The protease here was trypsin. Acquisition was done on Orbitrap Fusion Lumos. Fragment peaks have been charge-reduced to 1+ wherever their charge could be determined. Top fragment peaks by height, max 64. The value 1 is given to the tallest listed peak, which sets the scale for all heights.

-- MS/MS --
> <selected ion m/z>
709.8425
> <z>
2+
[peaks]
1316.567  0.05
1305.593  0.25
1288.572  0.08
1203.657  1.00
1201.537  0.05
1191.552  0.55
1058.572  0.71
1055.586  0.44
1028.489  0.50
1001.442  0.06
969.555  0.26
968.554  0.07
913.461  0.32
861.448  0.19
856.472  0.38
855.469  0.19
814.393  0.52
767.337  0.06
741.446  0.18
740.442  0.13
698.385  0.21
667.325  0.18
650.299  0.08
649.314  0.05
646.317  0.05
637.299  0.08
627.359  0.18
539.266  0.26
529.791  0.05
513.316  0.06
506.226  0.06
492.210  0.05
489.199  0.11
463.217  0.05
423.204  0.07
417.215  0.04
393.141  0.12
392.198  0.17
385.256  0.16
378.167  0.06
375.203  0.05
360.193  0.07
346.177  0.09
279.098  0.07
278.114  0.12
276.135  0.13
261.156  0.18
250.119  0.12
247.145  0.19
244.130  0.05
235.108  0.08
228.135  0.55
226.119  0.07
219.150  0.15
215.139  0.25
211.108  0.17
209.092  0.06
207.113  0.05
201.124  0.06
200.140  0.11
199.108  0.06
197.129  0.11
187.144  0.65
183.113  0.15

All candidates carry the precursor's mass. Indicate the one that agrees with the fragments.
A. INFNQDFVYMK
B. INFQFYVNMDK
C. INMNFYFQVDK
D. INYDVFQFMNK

D: INYDVFQFMNK. Matches among the b and y ions: 4 for A, 4 for B, 3 for C and 11 for D.

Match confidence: 99%
Labelled peaks:
- 200.140: a2+
- 211.108: b2-NH3+
- 228.135: b2+
- 244.130: y2-NH3+
- 261.156: y2+
- 375.203: VFQ internal
- 378.167: YDV internal
- 392.198: y3+
- 393.141: NYD internal
- 423.204: FQF internal
- 489.199: b4-NH3+
- 492.210: NYDV internal
- 506.226: b4+
- 539.266: y4+
- 650.299: y5-NH3+
- 667.325: y5+
- 814.393: y6+
- 913.461: y7+
- 1028.489: y8+
- 1191.552: y9+
- 1288.572: y10-NH3+
- 1305.593: y10+